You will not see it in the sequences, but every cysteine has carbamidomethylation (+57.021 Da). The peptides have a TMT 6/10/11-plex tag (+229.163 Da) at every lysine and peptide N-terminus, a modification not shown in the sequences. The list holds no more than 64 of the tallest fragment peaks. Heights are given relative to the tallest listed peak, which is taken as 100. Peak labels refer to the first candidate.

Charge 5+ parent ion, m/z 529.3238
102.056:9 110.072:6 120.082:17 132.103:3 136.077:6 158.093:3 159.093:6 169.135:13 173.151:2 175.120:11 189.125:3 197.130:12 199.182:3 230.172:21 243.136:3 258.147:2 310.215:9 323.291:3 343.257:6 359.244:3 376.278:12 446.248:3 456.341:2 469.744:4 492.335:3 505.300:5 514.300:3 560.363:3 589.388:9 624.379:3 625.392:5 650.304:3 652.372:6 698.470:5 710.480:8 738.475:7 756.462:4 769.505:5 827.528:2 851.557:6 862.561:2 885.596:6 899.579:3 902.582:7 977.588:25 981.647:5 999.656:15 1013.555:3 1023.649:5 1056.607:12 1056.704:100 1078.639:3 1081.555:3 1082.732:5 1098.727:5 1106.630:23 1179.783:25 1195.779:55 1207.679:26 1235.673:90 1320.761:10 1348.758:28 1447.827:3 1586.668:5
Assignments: {"y1": 376.278, "y6": 999.656, "y7": 1098.727, "y8": 1195.779, "b4": 862.561, "b5": 977.588, "b6": 1106.630, "b7": 1235.673, "b8": 1348.758, "b9": 1447.827, "y4-NH3": 756.462, "b3-NH3": 698.470, "a6": 1078.639, "a7": 1207.679, "a8": 1320.761, "VP-CO internal": 169.135, "VP internal": 197.130, "EI internal": 243.136, "IVP internal": 310.215, "imm. E": 102.056, "imm. F": 120.082, "intact tag": 230.172}
Match: AGKFDEEIVPVLIP(ox)QRK [moderate]

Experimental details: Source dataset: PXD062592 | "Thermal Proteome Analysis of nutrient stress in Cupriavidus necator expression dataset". The material is from Cupriavidus necator H16. Recorded for this sample: strain: H16; material: cells. The protease used was trypsin. Data acquired on Q Exactive. The peak lists were processed by MaxQuant, which moves fragments of known charge to their 1+ m/z.